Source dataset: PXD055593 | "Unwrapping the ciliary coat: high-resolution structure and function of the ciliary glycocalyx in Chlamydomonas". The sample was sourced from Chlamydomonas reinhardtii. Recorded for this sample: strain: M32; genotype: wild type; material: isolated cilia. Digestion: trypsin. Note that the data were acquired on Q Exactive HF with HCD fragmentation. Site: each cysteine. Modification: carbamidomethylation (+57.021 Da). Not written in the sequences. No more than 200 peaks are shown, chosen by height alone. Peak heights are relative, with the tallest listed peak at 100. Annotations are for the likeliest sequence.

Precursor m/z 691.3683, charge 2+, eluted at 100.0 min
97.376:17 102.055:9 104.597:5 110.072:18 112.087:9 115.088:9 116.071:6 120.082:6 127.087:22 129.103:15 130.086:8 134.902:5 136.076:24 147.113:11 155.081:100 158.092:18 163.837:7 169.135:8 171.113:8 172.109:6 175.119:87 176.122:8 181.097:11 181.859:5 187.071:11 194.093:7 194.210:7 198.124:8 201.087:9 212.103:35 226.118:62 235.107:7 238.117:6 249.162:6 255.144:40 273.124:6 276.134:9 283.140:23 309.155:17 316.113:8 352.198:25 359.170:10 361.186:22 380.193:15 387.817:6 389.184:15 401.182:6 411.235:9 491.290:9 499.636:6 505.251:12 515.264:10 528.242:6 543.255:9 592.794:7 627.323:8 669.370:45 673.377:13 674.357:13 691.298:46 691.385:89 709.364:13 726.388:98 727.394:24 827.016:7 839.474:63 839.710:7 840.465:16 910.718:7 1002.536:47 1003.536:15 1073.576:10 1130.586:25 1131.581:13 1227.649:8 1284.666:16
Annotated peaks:
175.119: y1
669.370: y7
726.388: y8
839.474: y9
1002.536: y10
1073.576: y11
1130.586: y12
1227.649: y13
1284.666: y14
155.081: b2
309.155: b4
380.193: b5
543.255: b6
158.092: y1-NH3
411.235: y4-NH3
709.364: y8-NH3
127.087: a2
352.198: a5
515.264: a6
171.113: int. LG
212.103: int. GPG
226.118: int. PGA
235.107: int. AY
283.140: int. GPGA
389.184: int. PGAY
112.087: R-NH3 immonium
136.076: Y immonium
176.122: y1 M+1
727.394: y8 M+1
1003.536: y10 M+1
1131.581: y12 M+1
Likeliest peptide: PGPGAYLGPGSGPVR
Estimated confidence: 99%
Also possible: n/a
Mods: none
Molecular formula: C62H96N18O18
Precursor mass error: +5.1 ppm
Intensity explained: 61%
Source protein: Uncharacterized protein (CHLRE_09g415650v5, A0A2K3DFZ1)
Protein positions: 590-604
Protein's organism: Chlamydomonas reinhardtii
Measured neutral mass: 1380.722 Da
Order not shown by the fragments: P9-V14